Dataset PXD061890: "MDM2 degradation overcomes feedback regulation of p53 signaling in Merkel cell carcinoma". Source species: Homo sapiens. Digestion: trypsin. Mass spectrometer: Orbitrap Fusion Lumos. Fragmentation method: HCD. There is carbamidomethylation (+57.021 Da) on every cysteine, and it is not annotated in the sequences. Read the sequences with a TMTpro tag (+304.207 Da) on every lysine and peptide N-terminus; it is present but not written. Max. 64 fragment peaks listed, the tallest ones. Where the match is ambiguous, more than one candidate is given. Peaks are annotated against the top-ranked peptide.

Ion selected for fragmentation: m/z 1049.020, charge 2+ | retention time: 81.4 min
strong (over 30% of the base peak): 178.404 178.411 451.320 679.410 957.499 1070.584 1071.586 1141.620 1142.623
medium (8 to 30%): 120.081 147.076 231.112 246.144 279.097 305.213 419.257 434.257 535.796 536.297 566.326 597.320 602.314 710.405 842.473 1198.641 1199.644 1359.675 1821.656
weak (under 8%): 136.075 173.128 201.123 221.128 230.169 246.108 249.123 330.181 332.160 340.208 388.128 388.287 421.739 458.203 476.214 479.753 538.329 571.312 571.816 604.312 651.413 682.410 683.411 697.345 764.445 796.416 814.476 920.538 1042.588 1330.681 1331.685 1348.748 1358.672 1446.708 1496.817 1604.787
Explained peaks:
mz,ion
147.076,y1 +Q
246.144,y2 +V
419.257,b1 +N
566.326,b2 +F
679.410,b3 +L
842.473,b4 +Y
957.499,b5 +D
1070.584,b6 +I
1141.620,b7 +A
1198.641,b8 +G
1358.672,b9 +C
538.329,a2
651.413,a3
814.476,a4
1042.588,a6
1330.681,a9
246.108,int SGT
120.081,F immonium
136.075,Y immonium
305.213,tag ion
1071.586,b6 iso1
1142.623,b7 iso1
1199.644,b8 iso1
1331.685,a9 iso1
Sequence: NFLYDIAGCSGTFTVQ (confident)
Modified residues: only the fixed ones
Chemical formula: C88[13C]7H142N20[15N]2O29S
Monoisotopic mass: 2096.0209 Da
Bond coverage: 11 of 15
Species: Homo sapiens
Order not fixed by the main ion series: S10-T14